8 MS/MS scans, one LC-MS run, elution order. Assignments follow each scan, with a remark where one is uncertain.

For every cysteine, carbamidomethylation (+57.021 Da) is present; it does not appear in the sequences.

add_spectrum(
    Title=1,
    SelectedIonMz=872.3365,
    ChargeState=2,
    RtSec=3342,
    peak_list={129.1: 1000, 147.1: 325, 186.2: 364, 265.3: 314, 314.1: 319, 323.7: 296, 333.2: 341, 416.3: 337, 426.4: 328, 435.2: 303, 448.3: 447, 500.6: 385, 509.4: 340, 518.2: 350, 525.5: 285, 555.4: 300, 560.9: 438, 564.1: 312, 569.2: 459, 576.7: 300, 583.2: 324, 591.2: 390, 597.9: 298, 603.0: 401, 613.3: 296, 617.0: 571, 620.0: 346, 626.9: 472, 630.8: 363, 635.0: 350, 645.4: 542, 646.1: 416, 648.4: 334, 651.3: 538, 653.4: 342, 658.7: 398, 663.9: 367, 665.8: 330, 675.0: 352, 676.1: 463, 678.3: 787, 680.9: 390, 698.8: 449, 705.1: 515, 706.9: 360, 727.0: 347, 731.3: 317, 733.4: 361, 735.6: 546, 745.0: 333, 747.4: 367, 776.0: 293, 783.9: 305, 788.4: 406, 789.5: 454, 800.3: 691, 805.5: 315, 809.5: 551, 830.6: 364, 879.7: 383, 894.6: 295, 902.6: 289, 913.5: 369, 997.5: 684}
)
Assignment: N(+0.98)GKDSDEFGDDDDGEK
ID confidence: 95%
Interpreted peaks: y1 = 147.1, y3 = 333.2, y4 = 448.3, y6 = 678.3, y9 = 997.5, b4 = 416.3, b7 = 747.4, b8 = 894.6

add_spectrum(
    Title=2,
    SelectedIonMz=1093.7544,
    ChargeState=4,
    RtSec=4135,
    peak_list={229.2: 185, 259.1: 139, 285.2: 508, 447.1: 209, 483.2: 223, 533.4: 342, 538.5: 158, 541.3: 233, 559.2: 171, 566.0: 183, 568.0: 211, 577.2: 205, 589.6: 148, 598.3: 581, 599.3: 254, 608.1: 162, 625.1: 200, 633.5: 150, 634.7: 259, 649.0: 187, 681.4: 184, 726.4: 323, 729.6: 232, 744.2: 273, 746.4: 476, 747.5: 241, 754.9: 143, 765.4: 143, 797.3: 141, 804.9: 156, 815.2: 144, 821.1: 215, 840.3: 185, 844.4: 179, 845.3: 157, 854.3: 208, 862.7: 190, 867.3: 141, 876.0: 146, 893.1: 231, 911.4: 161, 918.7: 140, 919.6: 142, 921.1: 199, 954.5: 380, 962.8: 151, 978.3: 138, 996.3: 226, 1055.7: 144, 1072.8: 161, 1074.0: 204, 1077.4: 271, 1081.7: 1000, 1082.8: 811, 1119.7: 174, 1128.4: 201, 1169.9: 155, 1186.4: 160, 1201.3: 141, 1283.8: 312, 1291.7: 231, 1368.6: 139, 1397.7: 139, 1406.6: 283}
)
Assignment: RQPTDQNNQSNLNGGNNTQQPGTNSHYNNTN(+0.98)TDNVSGLTR
ID confidence: 20%
Could also be: RQPTDQNNQSNLN(+0.98)GGNNTQQPGTNSHYNNTNTDNVSGLTR [15%]; RQPTDQNNQSNLNGGNNTQQPGTNSHYN(+0.98)NTNTDNVSGLTR [15%]; RQPTDQNNQSNLNGGNNTQQPGTNSHYNNTNTDN(+0.98)VSGLTR [10%]; none of these [40%]
Too few site-determining ions to place the modification firmly.
Interpreted peaks, assuming the first: y5 = 533.4, y7 = 746.4, y10 = 1077.4, y13 = 1406.6, y20++ = 1081.7, b2 = 285.2, b4 = 483.2, b5 = 598.3, b6 = 726.4, b7 = 840.3, b8 = 954.5, b11 = 1283.8, y2-NH3 = 259.1, y8-NH3 = 844.4, b5 13C = 599.3, y7 13C = 747.5

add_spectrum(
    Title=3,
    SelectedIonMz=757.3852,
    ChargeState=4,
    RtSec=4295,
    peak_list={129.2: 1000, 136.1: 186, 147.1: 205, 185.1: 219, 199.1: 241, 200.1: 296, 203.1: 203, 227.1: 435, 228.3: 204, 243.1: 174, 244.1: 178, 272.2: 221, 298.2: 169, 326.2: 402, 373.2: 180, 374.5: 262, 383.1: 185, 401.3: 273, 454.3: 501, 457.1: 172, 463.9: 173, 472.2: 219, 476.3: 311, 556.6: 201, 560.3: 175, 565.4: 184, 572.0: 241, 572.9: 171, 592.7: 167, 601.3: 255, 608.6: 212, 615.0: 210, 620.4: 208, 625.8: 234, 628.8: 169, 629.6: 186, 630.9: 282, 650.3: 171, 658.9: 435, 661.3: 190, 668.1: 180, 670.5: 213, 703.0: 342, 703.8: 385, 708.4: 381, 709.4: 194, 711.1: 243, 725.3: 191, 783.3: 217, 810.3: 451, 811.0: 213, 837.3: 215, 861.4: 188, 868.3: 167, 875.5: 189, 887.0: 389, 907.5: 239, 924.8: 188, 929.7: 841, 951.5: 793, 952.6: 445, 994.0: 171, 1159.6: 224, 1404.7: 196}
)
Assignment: SDS(+79.97)EVNQEAKPEVKPEVKPETHINLK with an M+1 precursor
ID confidence: 85%
Could also be: S(+79.97)DSEVNQEAKPEVKPEVKPETHINLK with an M+1 precursor [10%]
Too few site-determining ions to place the modification firmly.
Interpreted peaks, assuming the first: y1 = 147.1, y4++ = 244.1, y6 = 725.3, y8 = 951.5, y8++ = 476.3, y12 = 1404.7, y12++ = 703.0, y16++ = 929.7, y16+++ = 620.4, y17++ = 994.0, y21+++ = 810.3, b2 = 203.1, y1-H2O = 129.2, y2-NH3 = 243.1, y6-NH3 = 708.4, b2-H2O = 185.1, b3-H3PO4 = 272.2, b15-H3PO4++ = 811.0, b16-H3PO4++ = 875.5, b16++ or b17-H3PO4++ = 924.8, y6-NH3 13C = 709.4, y8 13C = 952.6

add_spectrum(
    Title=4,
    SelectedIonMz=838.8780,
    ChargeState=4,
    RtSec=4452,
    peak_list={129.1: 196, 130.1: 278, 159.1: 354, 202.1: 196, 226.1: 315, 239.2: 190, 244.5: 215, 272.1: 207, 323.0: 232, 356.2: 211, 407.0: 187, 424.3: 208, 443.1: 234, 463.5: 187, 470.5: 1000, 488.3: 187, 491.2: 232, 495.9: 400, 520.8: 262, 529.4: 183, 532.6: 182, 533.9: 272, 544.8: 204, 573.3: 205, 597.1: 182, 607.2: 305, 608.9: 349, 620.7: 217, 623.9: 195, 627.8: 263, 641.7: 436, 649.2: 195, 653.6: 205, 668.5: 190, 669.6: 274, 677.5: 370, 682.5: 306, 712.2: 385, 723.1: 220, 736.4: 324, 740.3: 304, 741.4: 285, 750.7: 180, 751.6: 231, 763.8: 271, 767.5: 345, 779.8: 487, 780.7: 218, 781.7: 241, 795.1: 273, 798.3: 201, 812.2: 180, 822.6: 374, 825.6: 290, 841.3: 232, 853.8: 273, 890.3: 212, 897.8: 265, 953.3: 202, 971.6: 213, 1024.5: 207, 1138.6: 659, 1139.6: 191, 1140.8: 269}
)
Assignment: EREKET(+79.97)EEEDVEM(+15.99)EEPKPSENLQPTPR with an M+1 precursor
ID confidence: 45%
Could also be: none of these [55%]
Interpreted peaks: y4 = 470.5, y7 = 825.6, y10 = 1138.6, y12++ = 682.5, b7-H3PO4++ = 443.1, y2 or b4++ = 272.1, y3-NH3 or y6++ = 356.2, y10 13C = 1139.6

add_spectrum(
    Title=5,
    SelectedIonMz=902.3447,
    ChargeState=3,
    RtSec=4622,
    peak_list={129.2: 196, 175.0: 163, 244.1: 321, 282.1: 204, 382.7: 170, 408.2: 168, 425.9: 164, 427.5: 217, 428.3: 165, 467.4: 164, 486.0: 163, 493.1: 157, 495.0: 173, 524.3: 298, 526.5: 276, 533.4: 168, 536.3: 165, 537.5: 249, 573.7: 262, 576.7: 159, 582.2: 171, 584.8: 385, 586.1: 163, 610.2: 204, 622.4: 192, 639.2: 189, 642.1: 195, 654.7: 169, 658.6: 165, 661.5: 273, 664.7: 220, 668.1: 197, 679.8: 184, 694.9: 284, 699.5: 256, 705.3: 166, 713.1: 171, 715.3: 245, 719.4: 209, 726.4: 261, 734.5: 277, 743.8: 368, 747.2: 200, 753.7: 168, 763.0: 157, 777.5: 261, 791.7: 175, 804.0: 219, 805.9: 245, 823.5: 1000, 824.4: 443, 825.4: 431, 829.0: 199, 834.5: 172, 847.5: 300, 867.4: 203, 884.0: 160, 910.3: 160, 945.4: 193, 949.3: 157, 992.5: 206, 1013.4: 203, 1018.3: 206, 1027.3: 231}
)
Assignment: DADSHS(+79.97)DNDHDS(+79.97)PDNVPSDVHLR with an M+1 precursor
ID confidence: 50%
Could also be: DADS(+79.97)HSDNDHDS(+79.97)PDNVPSDVHLR with an M+1 precursor [40%]; DADS(+79.97)HS(+79.97)DNDHDSPDNVPSDVHLR with an M+1 precursor [5%]
Too few site-determining ions to place the modification firmly.
Interpreted peaks, assuming the first: y1 = 175.0, y4 = 524.3, y5 = 639.2, y6 = 726.4, y7 = 823.5, b13++ = 777.5, y3-NH3 = 408.2, b12-H3PO4++ = 679.8, y7 13C = 824.4

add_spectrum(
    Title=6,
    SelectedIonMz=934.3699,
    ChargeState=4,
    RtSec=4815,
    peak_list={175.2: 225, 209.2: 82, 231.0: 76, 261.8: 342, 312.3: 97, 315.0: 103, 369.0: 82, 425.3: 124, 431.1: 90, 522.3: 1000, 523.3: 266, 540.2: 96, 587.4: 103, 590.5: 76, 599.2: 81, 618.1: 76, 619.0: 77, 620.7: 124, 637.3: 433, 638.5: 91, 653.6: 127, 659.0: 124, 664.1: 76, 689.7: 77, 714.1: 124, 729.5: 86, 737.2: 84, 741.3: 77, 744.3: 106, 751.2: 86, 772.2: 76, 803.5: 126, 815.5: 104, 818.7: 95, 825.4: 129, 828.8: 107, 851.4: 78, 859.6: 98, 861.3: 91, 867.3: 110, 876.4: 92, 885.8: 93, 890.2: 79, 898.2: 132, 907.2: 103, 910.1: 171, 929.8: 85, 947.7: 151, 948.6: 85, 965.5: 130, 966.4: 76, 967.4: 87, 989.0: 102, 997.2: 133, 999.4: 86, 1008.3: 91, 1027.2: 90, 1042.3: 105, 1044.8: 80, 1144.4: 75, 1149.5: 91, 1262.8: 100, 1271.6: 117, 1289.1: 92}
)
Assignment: SGSTTDDDKGSDKEDVM(+15.99)GDGS(+79.97)NDDDEDNVDPLHR with an M+1 precursor
ID confidence: 30%
Could also be: SGSTTDDDKGS(+79.97)DKEDVM(+15.99)GDGSNDDDEDNVDPLHR with an M+1 precursor [25%]; S(+79.97)GSTTDDDKGSDKEDVM(+15.99)GDGSNDDDEDNVDPLHR with an M+1 precursor [10%]; SGS(+79.97)TTDDDKGSDKEDVM(+15.99)GDGSNDDDEDNVDPLHR with an M+1 precursor [10%]; none of these [25%]
Too few site-determining ions to place the modification firmly.
Interpreted peaks, assuming the first: y1 = 175.2, y2 = 312.3, y3 = 425.3, y4 = 522.3, y4++ = 261.8, y5 = 637.3, y8 = 965.5, b7 = 664.1, b24++ = 1262.8, y17-H3PO4+++ = 618.1, b25-H3PO4++ = 1271.6, a8 = 751.2, prec-H2O++++ = 929.8, y4 13C = 523.3, y5 13C = 638.5

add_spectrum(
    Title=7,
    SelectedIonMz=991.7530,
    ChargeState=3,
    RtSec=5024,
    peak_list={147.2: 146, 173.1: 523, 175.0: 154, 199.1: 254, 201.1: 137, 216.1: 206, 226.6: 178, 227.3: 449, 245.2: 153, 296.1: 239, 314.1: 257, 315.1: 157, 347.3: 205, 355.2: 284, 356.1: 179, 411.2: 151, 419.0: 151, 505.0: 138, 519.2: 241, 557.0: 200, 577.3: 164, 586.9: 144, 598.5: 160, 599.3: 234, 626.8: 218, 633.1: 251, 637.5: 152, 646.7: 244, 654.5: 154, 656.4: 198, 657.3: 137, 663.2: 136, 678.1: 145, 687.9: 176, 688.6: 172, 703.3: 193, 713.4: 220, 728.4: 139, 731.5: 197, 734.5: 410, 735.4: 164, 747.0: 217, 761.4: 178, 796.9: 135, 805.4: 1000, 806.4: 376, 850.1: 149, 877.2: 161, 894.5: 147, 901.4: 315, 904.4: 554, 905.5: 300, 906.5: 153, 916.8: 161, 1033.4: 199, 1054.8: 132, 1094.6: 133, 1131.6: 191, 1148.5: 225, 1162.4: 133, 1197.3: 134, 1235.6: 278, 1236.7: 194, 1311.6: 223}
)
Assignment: TVPEQENDES(+79.97)DTSPESN(+0.98)EVATNTAATR
ID confidence: 90%
Interpreted peaks: y1 = 175.0, y3 = 347.3, y5 = 519.2, y6 = 633.1, y7 = 734.5, y8 = 805.4, y9 = 904.4, y10 = 1033.4, y11 = 1148.5, y12 = 1235.6, y14++ = 731.5, b2 = 201.1, a2 = 173.1, y7 13C = 735.4, y8 13C = 806.4, y9 13C = 905.5, y12 13C = 1236.7

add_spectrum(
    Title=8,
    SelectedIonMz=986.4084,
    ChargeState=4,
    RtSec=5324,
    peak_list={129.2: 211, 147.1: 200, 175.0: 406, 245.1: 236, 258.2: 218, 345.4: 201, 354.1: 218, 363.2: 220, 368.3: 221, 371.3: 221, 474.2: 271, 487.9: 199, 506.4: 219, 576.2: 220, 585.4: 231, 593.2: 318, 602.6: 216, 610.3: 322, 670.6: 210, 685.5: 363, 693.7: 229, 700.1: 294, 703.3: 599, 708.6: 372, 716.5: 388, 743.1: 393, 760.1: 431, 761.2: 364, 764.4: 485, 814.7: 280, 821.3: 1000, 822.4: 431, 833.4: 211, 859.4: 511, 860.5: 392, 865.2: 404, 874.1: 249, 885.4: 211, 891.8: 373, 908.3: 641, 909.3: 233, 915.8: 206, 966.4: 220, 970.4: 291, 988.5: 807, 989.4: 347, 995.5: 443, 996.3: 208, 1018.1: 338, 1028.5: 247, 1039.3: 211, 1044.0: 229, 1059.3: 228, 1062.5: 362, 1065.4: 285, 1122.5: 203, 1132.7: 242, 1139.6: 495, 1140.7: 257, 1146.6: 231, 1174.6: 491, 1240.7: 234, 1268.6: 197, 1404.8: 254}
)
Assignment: TRDTQTGVEGETEIGS(+79.97)DEEDSIEDEGSSSGGNSTTER with an M+1 precursor
ID confidence: 45%
Could also be: TRDTQTGVEGETEIGSDEEDS(+79.97)IEDEGSSSGGNSTTER with an M+1 precursor [30%]; TRDTQTGVEGET(+79.97)EIGSDEEDSIEDEGSSSGGNSTTER with an M+1 precursor [20%]
Too few site-determining ions to place the modification firmly.
Interpreted peaks, assuming the first: y1 = 175.0, y4 = 506.4, y5 = 593.2, y6++ = 354.1, y7 = 764.4, y8 = 821.3, y9 = 908.3, y10 = 995.5, y12 = 1139.6, y13 = 1268.6, b2 = 258.2, b4 = 474.2, b6 = 703.3, b8 = 859.4, b9 = 988.5, b11 = 1174.6, b13 = 1404.8, y5-NH3 = 576.2, y11-NH3 = 1065.4, y12-NH3 = 1122.5, b5-NH3 = 585.4, b10-NH3 = 1028.5, a11 = 1146.6, y8 13C = 822.4, y9 13C = 909.3, b9 13C = 989.4, y10 13C = 996.3, y12 13C = 1140.7

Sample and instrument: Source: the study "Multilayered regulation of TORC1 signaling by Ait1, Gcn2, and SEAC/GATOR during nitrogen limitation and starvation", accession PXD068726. Organism of origin: Saccharomyces cerevisiae. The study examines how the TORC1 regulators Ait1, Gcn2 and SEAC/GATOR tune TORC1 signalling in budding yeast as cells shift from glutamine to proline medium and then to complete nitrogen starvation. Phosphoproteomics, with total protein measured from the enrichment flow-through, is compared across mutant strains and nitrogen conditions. The protein sample was treated with trypsin for digestion. Note that the instrument was Orbitrap Fusion Lumos. Fragment m/z values are accurate only to about 0.5.